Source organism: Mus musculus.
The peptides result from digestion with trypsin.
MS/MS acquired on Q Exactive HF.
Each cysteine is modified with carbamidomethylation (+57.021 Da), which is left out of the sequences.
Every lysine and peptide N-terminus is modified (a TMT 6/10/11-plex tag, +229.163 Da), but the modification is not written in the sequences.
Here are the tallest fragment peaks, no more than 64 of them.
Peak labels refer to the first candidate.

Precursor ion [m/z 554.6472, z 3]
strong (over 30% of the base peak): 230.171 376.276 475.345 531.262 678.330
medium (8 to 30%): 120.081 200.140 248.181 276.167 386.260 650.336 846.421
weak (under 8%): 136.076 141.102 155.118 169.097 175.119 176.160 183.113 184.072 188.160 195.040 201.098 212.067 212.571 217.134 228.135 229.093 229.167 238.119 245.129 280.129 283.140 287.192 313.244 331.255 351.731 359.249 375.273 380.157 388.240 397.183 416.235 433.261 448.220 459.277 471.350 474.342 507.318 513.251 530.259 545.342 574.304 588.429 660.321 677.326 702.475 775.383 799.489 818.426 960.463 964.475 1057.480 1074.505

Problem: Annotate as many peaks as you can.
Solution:
531.262  b3
475.345  y2
678.330  b4
376.276  y1
230.171  cleaved tag
120.081  imm F
200.140  int NI-CO
650.336  a4
846.421  b6
416.235  b2
283.140  int PAN
141.102  int PA-CO
588.429  y3
775.383  b5
169.097  int PA
229.093  int NN
960.463  b7
818.426  a6
228.135  int NI
217.134  int FP-CO
388.240  a2
287.192  b1
1074.505  b8
245.129  int FP
397.183  int PANN
1057.480  b8-NH3
702.475  y4
513.251  b3-H2O
799.489  y5-NH3
660.321  b4-H2O
359.249  y1-NH3
201.098  int NN-CO

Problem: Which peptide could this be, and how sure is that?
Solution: GEDFPANNIVK
Estimated probability: 99%

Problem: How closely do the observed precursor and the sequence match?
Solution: Theory gives m/z 554.6469; the error is then +0.5 ppm.

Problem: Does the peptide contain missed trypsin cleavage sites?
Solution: No missed sites.

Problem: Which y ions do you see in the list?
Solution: y1, y2, y3 and y4.

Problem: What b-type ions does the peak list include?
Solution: b1, b2, b3, b4, b5, b6, b7 and b8.